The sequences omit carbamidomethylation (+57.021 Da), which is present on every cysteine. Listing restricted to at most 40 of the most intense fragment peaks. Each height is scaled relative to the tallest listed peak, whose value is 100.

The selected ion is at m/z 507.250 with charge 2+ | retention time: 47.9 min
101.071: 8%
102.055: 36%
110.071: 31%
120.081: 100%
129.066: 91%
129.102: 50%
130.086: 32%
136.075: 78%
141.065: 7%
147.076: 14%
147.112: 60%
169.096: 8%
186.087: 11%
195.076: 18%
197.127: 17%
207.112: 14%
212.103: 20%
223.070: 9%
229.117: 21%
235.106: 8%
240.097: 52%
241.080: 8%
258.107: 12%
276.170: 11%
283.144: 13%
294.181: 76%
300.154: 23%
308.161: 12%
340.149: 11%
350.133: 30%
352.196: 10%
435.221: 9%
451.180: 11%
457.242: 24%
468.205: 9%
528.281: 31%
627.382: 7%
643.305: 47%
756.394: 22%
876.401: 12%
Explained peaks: y1 147.112 | y2 294.181 | y3 457.242 | y4 528.281 | y5 643.305 | y6 756.394 | b2 258.107 | y1-H2O 129.102 | y1-NH3 130.086 | y2-H2O 276.170 | b2-H2O 240.097 | b2-NH3 241.080 | b4-H2O 468.205 | a1 102.055 | int(AY-CO) 207.112 | int(ID) 229.117 | int(AY) 235.106 | int(IDA) 300.154 | int(DAY) 350.133 | Imm-Q 101.071 | Imm-F 120.081 | Imm-Y 136.075
First choice: EQIDAYFK
Probability correct: 0.99
Elemental formula: C47H68N10O15 | Calculated monoisotopic mass: 1012.4866 Da | Intensity explained: 71% | Cleavages seen: 6 of 7 | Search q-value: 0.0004 | From protein: ATP-dependent 6-phosphofructokinase (pfkA, A0AA87TGX3) | Protein positions: 341-348 | Precursor neutral mass: 1012.485 Da | Stretches of unproven order: E1-Q2

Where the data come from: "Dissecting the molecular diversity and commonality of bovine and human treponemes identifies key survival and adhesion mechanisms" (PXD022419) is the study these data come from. Experimental condition: material: cell pellet. Proteins were cut into peptides with trypsin. The instrument in this experiment was Q Exactive.